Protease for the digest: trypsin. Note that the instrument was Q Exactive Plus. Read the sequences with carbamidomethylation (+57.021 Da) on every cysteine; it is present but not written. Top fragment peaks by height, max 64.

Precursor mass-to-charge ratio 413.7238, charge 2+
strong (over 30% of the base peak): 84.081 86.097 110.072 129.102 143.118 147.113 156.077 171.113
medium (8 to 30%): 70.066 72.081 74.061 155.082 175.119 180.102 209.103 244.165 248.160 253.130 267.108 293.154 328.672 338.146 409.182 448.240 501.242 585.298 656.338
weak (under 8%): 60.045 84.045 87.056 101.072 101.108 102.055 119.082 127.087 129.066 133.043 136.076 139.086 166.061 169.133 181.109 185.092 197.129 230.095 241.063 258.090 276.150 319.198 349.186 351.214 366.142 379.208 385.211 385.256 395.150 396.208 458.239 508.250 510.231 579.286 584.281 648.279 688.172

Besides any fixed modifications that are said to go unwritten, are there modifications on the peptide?
No modification to report.

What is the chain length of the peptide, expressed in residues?
Number of residues: 8.

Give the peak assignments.
mz,ion
147.113,y1
248.160,y2
319.198,y3
448.240,y4
585.298,y5
293.154,y5++
656.338,y6
328.672,y6++
385.211,y7++
171.113,b2
379.208,b4
508.250,b5
579.286,b6
129.102,y1-H2O
143.118,a2
351.214,a4
181.109,internal AH-CO
209.103,internal AH
267.108,internal HE
338.146,internal AHE
409.182,internal AHEA
74.061,immonium T
84.045,immonium E-H2O
84.081,immonium K-NH3
86.097,immonium L/I
101.108,immonium K
102.055,immonium E
110.072,immonium H

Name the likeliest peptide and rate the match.
  GLAHEATK - 99%